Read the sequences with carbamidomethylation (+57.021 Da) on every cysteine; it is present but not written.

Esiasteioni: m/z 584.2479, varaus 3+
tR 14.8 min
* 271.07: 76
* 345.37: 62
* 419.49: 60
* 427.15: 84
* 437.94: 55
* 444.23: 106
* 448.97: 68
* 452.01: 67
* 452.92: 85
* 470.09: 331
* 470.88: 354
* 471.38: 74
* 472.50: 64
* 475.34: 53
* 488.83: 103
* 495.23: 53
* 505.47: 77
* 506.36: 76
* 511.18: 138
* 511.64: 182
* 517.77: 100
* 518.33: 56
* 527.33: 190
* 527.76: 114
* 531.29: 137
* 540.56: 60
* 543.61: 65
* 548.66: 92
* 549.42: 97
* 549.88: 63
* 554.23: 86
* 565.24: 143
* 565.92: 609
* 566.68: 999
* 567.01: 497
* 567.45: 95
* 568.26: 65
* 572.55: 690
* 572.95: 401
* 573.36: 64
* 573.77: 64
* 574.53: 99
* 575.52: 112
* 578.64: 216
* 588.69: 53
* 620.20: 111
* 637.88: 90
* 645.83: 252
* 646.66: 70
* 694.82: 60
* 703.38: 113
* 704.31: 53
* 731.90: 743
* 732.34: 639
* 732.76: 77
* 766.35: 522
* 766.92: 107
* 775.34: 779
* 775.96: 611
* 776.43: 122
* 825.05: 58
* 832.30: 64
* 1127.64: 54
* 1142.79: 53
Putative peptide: SNSGDNNNRDGDDGSVK [99%]
Modified residues: none
Monoisotopic mass: 1749.7150 Da
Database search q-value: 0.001
Precursor neutral mass: 1749.722 Da
Order taken from the database: N7-G11, D12-K17
Matched peaks:
620.20 y6
588.69 y11 2+
645.83 y12 2+
703.38 y13 2+
731.90 y14 2+
775.34 y15 2+
832.30 y16 2+
566.68 b11 2+
271.07 b3-H2O
444.23 b5-NH3
471.38 b9-H2O 2+
578.64 precursor-H2O 3+

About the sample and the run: The sample comes from Arabidopsis thaliana. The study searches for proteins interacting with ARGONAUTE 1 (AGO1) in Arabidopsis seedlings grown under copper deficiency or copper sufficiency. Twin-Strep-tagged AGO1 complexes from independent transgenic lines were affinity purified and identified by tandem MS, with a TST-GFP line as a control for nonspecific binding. Sample details: strain: Col-0; material: seedlings; time: 12 days growth; extract: Strep-Tactin affinity purification of TST-AGO1 complexes. Proteins were subjected to digestion with trypsin. For these measurements the instrument was Orbitrap Fusion and fragmentation was done by CID. Fragment tolerance: 0.5 m/z.